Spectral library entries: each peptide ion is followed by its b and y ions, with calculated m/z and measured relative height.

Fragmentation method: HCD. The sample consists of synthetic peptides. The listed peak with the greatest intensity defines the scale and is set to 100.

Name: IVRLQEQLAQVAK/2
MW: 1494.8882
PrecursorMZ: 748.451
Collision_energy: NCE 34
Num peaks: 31
147.11 58 y1
213.16 8 b2
218.15 100 y2
317.22 42 y3
369.26 16 b3
370.23 5 b6^2
434.26 61 b7^2
445.28 17 y4
482.34 3 b4
490.80 61 b8^2
516.31 18 y5
526.32 43 b9^2
590.35 26 b10^2
610.40 15 b5
629.40 5 y6
639.88 11 b11^2
642.38 3 y11^2
675.40 1 b12^2
691.91 1 y12^2
739.45 33 b6
757.46 5 y7
867.50 59 b7
886.50 6 y8
980.59 40 b8
1014.56 4 y9
1051.63 83 b9
1127.64 4 y10
1179.68 85 b10
1278.75 30 b11
1283.74 1 y11
1349.79 24 b12

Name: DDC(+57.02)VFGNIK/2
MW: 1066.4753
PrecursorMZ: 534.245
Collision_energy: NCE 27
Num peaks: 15
147.11 7 y1
231.06 14 b2
260.20 4 y2
289.67 1 y5^2
374.24 3 y3
391.09 36 b3
419.22 23 y7^2
431.26 30 y4
476.73 1 y8^2
490.16 6 b4
578.33 100 y5
637.23 1 b5
677.40 45 y6
837.43 28 y7
921.38 2 b8

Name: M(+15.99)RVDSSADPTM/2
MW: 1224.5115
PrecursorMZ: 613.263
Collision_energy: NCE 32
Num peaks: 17
150.06 10 y1
251.11 15 y2
304.14 1 b2
346.66 1 b6^2
348.16 33 y3
403.21 1 b3
439.69 5 b8^2
463.19 3 y4
488.21 2 b9^2
518.24 7 b4
538.74 3 b10^2
605.27 4 b5
692.30 7 b6
763.34 16 b7
878.37 100 b8
975.42 1 b9
1076.47 5 b10

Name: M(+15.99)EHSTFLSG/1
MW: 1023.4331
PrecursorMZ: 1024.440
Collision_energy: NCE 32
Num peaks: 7
414.14 100 b3
501.18 60 b4
602.22 51 b5
748.36 49 y7
749.29 66 b6
862.38 49 b7
949.41 10 b8

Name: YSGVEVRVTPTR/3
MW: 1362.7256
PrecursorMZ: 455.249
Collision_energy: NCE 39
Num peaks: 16
175.12 49 y1
187.11 1 y3^2
251.10 6 b2
276.17 2 y2
308.12 1 b3
365.22 4 y6^2
373.22 16 y3
414.76 50 y7^2
474.27 13 y4
479.28 13 y8^2
528.81 6 y9^2
557.32 60 y10^2
573.34 18 y5
600.84 100 y11^2
729.44 1 y6
957.55 1 y8

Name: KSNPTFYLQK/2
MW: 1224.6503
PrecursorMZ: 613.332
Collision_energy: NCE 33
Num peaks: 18
147.11 45 y1
216.13 21 b2
275.17 31 y2
330.18 22 b3
388.26 43 y3
419.71 5 b7^2
448.75 13 y7^2
528.28 9 b5
551.32 43 y4
675.35 43 b6
698.39 26 y5
799.43 15 y6
838.41 51 b7
896.49 100 y7
951.49 28 b8
1010.53 26 y8
1079.55 11 b9
1097.56 44 y9

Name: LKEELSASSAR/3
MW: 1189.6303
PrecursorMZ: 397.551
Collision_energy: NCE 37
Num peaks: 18
167.10 1 y3^2
175.12 39 y1
210.61 2 y4^2
242.19 9 b2
246.16 19 y2
333.19 42 y3
371.23 8 b3
420.22 100 y4
473.25 8 b9^2
491.26 47 y5
500.27 8 b4
539.28 1 y10^2
578.29 30 y6
613.36 2 b5
691.37 1 y7
700.39 1 b6
820.42 1 y8
949.46 2 y9

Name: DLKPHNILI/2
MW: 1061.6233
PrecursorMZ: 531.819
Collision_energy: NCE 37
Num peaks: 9
132.10 16 y1
229.12 8 b2
245.19 18 y2
296.17 25 b5^2
353.19 100 b6^2
409.73 9 b7^2
591.32 36 b5
705.37 19 b6
818.45 8 b7

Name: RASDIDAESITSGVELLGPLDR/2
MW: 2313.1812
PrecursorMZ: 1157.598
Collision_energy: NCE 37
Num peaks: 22
175.12 71 y1
228.15 5 b2
290.15 6 y2
315.18 5 b3
430.20 90 b4
500.28 8 y4
543.29 6 b5
557.30 21 y5
658.32 100 b6
670.39 7 y6
783.47 19 y7
858.40 15 b8
945.43 10 b9
1155.64 11 y11
1159.56 8 b11
1256.68 17 y12
1303.61 8 b13
1369.77 6 y13
1456.80 16 y14
1656.88 37 y16
1771.91 7 y17
1884.99 13 y18

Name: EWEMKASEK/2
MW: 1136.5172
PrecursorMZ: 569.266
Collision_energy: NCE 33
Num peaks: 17
147.11 58 y1
276.16 12 y2
316.13 24 b2
347.18 11 y6^2
363.19 39 y3
411.70 7 y7^2
434.22 73 y4
445.17 10 b3
504.74 26 y8^2
562.32 61 y5
576.21 1 b4
693.36 79 y6
775.34 3 b6
822.40 100 y7
862.38 4 b7
991.42 5 b8
1008.48 4 y8

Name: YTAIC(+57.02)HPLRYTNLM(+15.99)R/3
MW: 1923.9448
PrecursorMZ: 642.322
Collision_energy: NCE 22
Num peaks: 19
175.12 1 y1
265.12 24 b2
336.16 9 b3
449.24 5 b4
485.25 1 y7^2
549.28 2 y4
556.79 2 b9^2
590.32 19 y9^2
638.32 2 b10^2
650.33 1 y5
658.85 18 y10^2
688.84 2 b11^2
738.86 48 y11^2
746.33 4 b6
795.41 31 y12^2
813.39 1 y6
830.92 100 y13^2
843.38 1 b7
881.45 20 y14^2

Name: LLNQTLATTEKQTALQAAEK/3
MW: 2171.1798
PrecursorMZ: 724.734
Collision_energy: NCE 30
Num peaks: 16
147.11 15 y1
227.18 38 b2
341.22 13 b3
347.19 11 y3
418.23 15 y4
546.29 14 y5
659.35 13 y12^2
709.88 18 y13^2
730.41 11 y7
745.40 41 y14^2
801.94 28 y15^2
831.46 15 y8
852.46 52 y16^2
916.49 23 y17^2
973.51 100 y18^2
1489.79 9 y14

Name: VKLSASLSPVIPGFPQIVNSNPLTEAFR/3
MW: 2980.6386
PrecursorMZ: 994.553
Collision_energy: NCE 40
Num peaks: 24
175.12 70 y1
228.17 18 b2
312.16 11 y5^2
322.19 21 y2
341.25 10 b3
393.22 50 y3
522.27 24 y4
586.36 13 b6
623.31 31 y5
624.32 12 y11^2
699.44 17 b7
736.40 17 y6
786.47 29 b8
833.45 100 y7
883.52 11 b9
947.49 34 y8
982.59 33 b10
1034.53 97 y9
1095.68 38 b11
1148.57 55 y10
1247.64 44 y11
1360.72 23 y12
1396.82 18 b14
1585.83 18 y14

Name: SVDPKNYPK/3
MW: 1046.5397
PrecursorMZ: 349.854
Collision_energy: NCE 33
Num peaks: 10
147.11 79 y1
187.11 64 b2
244.17 100 y2
302.13 20 b3
325.19 5 y5^2
373.71 98 y6^2
407.23 30 y3
521.27 41 y4
649.37 68 y5
746.42 14 y6